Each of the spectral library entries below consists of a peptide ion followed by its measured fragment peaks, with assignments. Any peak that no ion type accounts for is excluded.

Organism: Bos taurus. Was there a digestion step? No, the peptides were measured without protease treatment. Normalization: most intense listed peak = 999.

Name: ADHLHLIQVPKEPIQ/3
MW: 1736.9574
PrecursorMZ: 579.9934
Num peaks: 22
110.07 58 imm. H
130.05 160 y1-NH3
147.08 339 y1
226.15 126 internal PK
355.20 52 internal PKE
356.20 153 y6++
565.33 179 internal PKEPI
574.27 194 b5
687.36 470 b6
711.40 869 y6
731.39 70 b13-NH3++
772.44 132 a7
800.44 377 b7
810.47 77 y7
921.51 55 y8-NH3
928.50 999 b8
938.53 76 y8
999.57 62 a9
1027.57 566 b9
1381.75 163 b12
1478.81 385 b13
1591.88 271 b14
Conf.: secure, 99%

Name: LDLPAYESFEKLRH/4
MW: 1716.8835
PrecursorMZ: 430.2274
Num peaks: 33
102.06 100 imm. E
110.07 79 imm. H
120.08 100 imm. F
136.08 900 imm. Y
141.10 51 internal PA-CO
156.08 173 y1
169.10 60 internal PA
201.12 181 a2
207.11 105 internal AY-CO
229.12 116 b2
235.11 59 internal AY
265.12 74 internal YE-CO
282.18 47 internal LPA
293.11 47 internal YE
312.18 45 y2
326.17 84 internal DLP
332.70 64 y5-H2O++
342.20 146 b3
397.21 149 internal DLPA
425.26 141 y3
439.25 226 b4
482.30 70 a5
510.29 192 b5
553.36 170 y4
595.80 41 y9-H2O++
682.40 196 y5
829.47 238 y6
916.50 999 y7
1027.53 616 y8-H2O
1045.54 833 y8
1208.60 761 y9
1279.63 291 y10
1376.69 806 y11
Conf.: secure, 99%

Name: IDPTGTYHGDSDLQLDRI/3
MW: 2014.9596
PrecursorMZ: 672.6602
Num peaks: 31
110.07 27 imm. H
136.08 31 imm. Y
171.11 21 internal PT-CO
199.11 22 internal PT
201.12 65 a2
229.12 74 b2
288.20 22 y2
403.23 25 y3
516.31 55 y4
520.24 11 internal PTGTY
644.37 59 y5
657.30 36 internal PTGTYH
757.45 39 y6
837.40 19 y15-NH3++
872.48 11 y7
959.51 33 y8
1074.54 17 y9
1131.56 105 y10
1144.48 25 b11
1268.62 96 y11
1431.68 26 y12
1432.69 30 y12 isotope
1532.72 12 y13
1589.75 144 y14
1672.78 35 y15-H2O
1690.80 179 y15
1691.80 234 y15 isotope
1769.84 42 y16-H2O
1787.85 532 y16
1788.85 999 y16 isotope
1902.87 192 y17
Conf.: secure, 99%

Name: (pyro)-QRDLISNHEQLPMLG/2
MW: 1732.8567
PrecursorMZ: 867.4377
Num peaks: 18
110.07 13 imm. H
201.10 21 internal PM-CO
229.10 42 internal PM
342.18 24 internal LPM
417.22 157 y4
538.76 27 b9++
609.33 23 b5
810.41 16 b7
947.46 19 b8
1076.51 42 b9
1204.57 360 b10
1289.66 164 a11
1317.65 845 b11
1414.70 131 b12
1517.75 48 a13
1545.74 287 b13
1658.82 161 b14
1733.86 999 prec
Conf.: secure, 99%